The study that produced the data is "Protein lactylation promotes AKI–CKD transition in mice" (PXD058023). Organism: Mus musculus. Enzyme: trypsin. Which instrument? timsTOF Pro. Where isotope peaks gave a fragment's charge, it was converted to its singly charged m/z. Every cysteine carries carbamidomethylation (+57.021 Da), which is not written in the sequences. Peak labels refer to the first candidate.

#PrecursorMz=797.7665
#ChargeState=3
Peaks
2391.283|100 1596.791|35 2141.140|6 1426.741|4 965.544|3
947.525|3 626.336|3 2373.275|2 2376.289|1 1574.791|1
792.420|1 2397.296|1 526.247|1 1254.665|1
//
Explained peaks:
mz,ion
626.336,y6
1426.741,y13
2141.140,y20
965.544,b9
947.525,b9-H2O
2391.283,p
Call: HIGK[hydroxyisobutyryl]VASSVPVENFTIHGGLSR
Assignment confidence: low, 40%
Neutral mass: 2390.278 Da